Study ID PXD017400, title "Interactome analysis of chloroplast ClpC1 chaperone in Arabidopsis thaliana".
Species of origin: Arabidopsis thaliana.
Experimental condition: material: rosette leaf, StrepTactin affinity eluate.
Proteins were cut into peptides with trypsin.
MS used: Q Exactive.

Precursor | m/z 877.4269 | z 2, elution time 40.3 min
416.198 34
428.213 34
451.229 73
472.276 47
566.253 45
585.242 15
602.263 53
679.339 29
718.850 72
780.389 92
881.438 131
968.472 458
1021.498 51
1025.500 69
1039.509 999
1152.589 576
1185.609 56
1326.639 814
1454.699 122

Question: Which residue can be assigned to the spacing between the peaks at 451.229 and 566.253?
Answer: Gap 115.024: aspartate (D), residue mass 115.027.

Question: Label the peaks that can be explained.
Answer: 451.229 [y3]; 566.253 [y4]; 679.339 [y5]; 780.389 [y6]; 881.438 [y7]; 968.472 [y8]; 1039.509 [y9]; 1152.589 [y10]; 1326.639 [y11]; 1454.699 [y12]; 428.213 [b4]; 602.263 [b5]; 1021.498 [y9-H2O]; 718.850 [y12-H2O++]; 585.242 [b5-NH3]; 416.198 [internal LQC[+71.0371]]

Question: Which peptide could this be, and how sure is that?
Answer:
1. GELQC[+71.0371]IASTTLDEFR, 90%

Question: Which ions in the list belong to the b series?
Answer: b4 and b5.